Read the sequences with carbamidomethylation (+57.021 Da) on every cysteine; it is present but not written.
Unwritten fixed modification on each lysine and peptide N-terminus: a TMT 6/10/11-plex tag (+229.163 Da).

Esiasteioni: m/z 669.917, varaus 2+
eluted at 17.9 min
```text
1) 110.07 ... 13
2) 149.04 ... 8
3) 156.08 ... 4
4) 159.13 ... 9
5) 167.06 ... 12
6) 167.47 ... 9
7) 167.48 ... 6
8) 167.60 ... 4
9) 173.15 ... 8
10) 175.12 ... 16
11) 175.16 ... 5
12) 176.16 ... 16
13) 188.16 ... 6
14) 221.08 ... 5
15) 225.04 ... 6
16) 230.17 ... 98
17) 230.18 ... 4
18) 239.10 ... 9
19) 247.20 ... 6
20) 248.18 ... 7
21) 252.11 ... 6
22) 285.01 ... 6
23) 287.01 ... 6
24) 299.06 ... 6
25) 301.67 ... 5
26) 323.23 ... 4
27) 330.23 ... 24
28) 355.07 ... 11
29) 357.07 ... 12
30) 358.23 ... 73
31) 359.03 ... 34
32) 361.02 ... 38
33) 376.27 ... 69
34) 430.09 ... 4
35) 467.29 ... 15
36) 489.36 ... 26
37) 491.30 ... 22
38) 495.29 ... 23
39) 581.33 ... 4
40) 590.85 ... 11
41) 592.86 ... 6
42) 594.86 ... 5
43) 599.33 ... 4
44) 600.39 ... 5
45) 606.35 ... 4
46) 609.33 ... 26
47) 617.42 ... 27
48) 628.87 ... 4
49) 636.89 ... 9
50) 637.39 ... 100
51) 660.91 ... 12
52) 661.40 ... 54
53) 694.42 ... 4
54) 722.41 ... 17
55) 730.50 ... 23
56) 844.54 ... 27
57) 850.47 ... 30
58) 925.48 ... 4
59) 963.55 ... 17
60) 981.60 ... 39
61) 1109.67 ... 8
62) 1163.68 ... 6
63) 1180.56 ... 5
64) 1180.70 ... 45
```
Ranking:
#1 QHNLQIK (99%)
PTMs: only the fixed ones | Formula: C54[13C]8H105N15[15N]2O15 | Calculated mass: 1337.8185 Da | Intensity explained: 58% | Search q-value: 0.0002 | From protein: UDP-glucuronate decarboxylase (DQK91_06120, A0A6P1ZI53) | Position in protein: 164-170 | Species: Oceanidesulfovibrio marinus | Order taken from the database: none
Fragment ions: 110.07 immonium H | 230.17 tag ion | 252.11 int. HN | 330.23 a1 | 358.23 b1 | 376.27 y1 | 467.29 a2 | 489.36 y2 | 491.30 y6^2 | 495.29 b2 | 581.33 a3 | 600.39 y3-NH3 | 609.33 b3 | 617.42 y3 | 660.91 precursor-H2O^2 | 661.40 precursor-NH3^2 | 694.42 a4 | 722.41 b4 | 730.50 y4 | 844.54 y5 | 850.47 b5 | 963.55 b6 | 981.60 y6

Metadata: Sample: Oceanidesulfovibrio marinus. Recorded for this sample: run type: fraction series; strain: CS1; material: cells. Digestion of the proteins employed trypsin. The peptide ions were fragmented by HCD; the mass spectrometer was Q Exactive Plus.